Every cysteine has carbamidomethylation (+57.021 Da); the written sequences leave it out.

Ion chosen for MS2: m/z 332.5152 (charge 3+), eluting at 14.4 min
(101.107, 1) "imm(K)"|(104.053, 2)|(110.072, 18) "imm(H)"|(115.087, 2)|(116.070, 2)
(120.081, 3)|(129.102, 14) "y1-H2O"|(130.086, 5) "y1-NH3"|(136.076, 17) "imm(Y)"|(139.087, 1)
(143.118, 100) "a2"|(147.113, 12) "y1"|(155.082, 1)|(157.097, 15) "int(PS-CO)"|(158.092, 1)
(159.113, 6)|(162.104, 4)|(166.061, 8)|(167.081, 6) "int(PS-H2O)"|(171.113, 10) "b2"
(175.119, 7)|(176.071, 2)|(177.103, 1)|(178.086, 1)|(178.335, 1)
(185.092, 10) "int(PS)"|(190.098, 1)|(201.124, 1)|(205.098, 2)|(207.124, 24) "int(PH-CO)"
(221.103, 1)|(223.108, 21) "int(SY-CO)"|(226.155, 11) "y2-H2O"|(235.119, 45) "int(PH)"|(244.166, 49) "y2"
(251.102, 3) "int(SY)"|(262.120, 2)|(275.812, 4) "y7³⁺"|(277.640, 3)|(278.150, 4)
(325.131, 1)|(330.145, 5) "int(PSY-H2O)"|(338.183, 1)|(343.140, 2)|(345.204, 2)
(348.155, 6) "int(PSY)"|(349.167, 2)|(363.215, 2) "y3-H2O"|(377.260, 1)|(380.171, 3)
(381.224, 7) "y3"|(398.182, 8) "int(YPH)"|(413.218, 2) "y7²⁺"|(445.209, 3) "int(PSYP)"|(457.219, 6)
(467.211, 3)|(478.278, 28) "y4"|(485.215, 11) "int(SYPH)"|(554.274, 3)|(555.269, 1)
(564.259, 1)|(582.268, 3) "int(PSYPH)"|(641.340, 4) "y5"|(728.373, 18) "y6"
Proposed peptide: GLPSYPHPK (prob. 99%)
Formula: C47H70N12O12; Monoisotopic mass: 994.5236 Da; Mass error: +0.2 ppm; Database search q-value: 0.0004; Protein: Pyruvate dehydrogenase E1 component (VC_2414, Q9KPF4); Location: 172-180; Organism: Vibrio cholerae

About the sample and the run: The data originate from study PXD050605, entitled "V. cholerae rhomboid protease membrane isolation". Sample species: Vibrio cholerae O1 biovar El Tor str. N16961. The sample: strain: N16961; material: membrane fraction; fraction: gel band 10. The protease here was trypsin. The experiment used Orbitrap Fusion Lumos as its mass spectrometer.